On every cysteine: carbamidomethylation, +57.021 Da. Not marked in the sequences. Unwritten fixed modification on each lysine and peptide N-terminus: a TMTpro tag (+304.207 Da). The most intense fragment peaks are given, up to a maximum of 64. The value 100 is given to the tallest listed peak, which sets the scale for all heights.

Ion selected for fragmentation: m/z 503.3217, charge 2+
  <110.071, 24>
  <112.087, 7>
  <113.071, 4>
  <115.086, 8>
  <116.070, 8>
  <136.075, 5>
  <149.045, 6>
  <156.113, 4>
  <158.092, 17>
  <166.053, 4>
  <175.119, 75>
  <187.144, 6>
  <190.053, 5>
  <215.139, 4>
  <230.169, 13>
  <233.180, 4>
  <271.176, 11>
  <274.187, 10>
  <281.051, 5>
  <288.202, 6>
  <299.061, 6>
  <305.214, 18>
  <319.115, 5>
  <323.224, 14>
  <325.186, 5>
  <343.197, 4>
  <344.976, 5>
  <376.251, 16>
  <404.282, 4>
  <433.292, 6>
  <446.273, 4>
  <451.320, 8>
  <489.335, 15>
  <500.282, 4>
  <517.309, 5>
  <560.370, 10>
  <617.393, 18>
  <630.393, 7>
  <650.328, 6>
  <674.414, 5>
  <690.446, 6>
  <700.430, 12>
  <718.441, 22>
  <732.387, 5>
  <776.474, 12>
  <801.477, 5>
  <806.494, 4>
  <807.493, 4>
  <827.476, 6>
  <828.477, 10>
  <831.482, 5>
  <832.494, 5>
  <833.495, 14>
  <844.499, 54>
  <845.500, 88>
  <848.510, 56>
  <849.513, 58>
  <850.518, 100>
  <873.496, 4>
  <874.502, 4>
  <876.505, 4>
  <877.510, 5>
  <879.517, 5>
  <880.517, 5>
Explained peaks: y1 175.12 | y2 288.20 | y4 446.27 | y5 517.31 | y6 630.39 | b1 376.25 | b2 489.34 | b3 560.37 | b4 617.39 | b5 718.44 | y1-NH3 158.09 | y2-NH3 271.18 | y5-NH3 500.28 | b5-H2O 700.43 | a5 690.45 | int(IAGT) 343.20 | immonium R-NH3 112.09 | tag ion 305.21
Sequence: AIAGTIR
Confidence: 0.98
Molecular formula: C38[13C]7H81N11[15N]2O12
Precursor error: -1.5 ppm
Bond coverage: 6 of 6
Protein match: Cytoplasmic aconitate hydratase (ACO1, P21399)
Organism: Homo sapiens
Specificity: one end was not made by the enzyme
Order taken from the database: none

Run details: The biological source of the sample is Homo sapiens. Protease for the digest: trypsin. Data were collected with HCD fragmentation on Orbitrap Exploris 480.